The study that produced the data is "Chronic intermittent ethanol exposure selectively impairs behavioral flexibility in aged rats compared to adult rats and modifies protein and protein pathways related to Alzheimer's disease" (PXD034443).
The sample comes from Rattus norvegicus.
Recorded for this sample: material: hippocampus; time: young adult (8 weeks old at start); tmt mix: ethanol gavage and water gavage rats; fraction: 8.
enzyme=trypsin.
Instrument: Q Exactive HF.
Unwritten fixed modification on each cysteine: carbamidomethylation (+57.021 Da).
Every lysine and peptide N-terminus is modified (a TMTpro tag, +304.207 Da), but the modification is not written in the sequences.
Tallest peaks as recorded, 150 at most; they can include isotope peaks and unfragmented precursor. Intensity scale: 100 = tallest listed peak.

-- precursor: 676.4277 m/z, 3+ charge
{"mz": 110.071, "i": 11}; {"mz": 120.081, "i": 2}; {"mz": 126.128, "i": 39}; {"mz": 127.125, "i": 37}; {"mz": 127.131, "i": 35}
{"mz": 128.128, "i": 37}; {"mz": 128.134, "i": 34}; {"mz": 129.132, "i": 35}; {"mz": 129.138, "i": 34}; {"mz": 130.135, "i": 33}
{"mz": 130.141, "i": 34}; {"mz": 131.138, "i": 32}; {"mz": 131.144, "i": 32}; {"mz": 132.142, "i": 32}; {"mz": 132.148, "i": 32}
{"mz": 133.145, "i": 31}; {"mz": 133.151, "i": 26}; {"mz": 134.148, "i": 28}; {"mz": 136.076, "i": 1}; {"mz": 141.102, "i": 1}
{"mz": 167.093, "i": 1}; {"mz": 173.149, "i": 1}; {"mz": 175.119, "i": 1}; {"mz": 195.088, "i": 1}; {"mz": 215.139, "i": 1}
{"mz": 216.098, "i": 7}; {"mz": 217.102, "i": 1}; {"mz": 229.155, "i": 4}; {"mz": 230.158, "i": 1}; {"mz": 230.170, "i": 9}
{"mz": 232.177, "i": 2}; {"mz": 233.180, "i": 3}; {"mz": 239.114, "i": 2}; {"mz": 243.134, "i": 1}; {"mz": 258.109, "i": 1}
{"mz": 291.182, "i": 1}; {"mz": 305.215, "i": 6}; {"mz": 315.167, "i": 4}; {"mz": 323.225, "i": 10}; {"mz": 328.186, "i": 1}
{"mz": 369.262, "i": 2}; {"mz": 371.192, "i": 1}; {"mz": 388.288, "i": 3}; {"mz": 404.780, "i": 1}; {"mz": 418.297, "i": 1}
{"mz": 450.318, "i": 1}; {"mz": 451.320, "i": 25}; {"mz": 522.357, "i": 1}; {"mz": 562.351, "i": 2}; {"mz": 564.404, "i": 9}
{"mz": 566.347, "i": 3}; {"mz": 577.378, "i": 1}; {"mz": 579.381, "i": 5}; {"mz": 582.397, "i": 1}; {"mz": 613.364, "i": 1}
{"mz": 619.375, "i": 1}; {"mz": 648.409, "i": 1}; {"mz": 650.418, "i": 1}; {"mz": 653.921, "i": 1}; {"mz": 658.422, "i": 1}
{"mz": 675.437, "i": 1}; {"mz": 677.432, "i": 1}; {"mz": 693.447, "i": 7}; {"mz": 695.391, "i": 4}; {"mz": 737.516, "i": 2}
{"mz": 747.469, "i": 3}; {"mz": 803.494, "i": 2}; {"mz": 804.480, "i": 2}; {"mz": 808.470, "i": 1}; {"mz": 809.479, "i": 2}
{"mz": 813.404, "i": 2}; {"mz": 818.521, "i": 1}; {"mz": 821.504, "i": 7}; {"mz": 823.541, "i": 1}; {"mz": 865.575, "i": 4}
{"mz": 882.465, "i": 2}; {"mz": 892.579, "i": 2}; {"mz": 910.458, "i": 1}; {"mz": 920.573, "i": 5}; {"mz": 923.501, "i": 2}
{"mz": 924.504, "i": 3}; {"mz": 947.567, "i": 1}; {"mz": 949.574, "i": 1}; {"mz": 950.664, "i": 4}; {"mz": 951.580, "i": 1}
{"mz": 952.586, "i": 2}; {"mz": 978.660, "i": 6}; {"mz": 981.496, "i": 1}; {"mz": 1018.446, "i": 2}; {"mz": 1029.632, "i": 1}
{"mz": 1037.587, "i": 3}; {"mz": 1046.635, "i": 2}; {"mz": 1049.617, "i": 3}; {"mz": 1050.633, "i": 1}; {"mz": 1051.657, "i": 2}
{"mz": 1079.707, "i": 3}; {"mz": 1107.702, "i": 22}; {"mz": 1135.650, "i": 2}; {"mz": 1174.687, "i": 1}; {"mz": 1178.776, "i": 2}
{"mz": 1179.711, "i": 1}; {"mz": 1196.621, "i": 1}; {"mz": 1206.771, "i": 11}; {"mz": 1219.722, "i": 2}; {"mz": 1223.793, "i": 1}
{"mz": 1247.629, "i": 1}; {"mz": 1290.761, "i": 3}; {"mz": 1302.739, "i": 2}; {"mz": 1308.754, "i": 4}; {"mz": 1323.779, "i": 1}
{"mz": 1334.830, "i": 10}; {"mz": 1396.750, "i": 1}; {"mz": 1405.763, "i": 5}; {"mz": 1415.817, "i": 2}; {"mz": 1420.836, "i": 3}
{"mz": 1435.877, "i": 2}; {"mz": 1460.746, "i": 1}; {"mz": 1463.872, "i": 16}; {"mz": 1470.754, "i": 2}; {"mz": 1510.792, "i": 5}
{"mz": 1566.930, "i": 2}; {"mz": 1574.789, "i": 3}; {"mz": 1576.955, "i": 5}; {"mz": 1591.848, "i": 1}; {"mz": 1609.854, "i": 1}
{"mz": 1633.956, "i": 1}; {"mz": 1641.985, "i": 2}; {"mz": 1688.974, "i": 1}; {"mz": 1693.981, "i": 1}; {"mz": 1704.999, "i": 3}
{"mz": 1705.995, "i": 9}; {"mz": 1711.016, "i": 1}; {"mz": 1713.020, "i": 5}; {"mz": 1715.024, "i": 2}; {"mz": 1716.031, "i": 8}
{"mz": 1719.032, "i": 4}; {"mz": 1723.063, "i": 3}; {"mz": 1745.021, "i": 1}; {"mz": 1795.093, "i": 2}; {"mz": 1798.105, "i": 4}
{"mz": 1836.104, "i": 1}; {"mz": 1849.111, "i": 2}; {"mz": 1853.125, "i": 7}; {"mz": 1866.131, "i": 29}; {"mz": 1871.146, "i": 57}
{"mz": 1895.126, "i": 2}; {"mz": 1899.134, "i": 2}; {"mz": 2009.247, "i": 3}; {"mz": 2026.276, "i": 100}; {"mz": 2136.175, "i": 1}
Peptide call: KAGIEVQEIK, probability 0.99
Mods: only the fixed ones
Theoretical neutral mass: 2026.2608 Da
Mass error: +0.2 ppm
Share of listed intensity explained: 62%
Bond coverage: 9 of 9
Protein match: Peptidylglycine alpha-amidating monooxygenase (Pam, P14925)
Neutral mass: 2026.261 Da
Order not shown by the fragments: none
Labelled peaks:
- reporter ion, 126.128
- reporter ion, 127.125
- reporter ion, 128.128
- reporter ion, 127.131
- reporter ion, 129.132
- reporter ion, 129.138
- reporter ion, 130.141
- reporter ion, 128.134
- reporter ion, 130.135
- reporter ion, 131.144
- reporter ion, 131.138
- reporter ion, 132.142
- reporter ion, 132.148
- reporter ion, 133.145
- reporter ion, 134.148
- reporter ion, 133.151
- y1, 451.320
- b5, 1107.702
- b8, 1463.872
- b6, 1206.771
- b7, 1334.830
- y2, 564.404
- y4, 821.504
- y3, 693.447
- intact tag, 305.215
- b4, 978.660
- y5, 920.573
- b9, 1576.955
- b3, 865.575
- a4, 950.664
- y9, 1290.761
- y6, 1049.617
- a5, 1079.707
- a6, 1178.776
- y4-NH3, 804.480
- a8, 1435.877
- b1, 737.516
- y8, 1219.722
- y4-H2O, 803.494
- b1 2+, 369.262
- b2 2+, 404.780
- y3-H2O, 675.437
- int. QEI, 371.192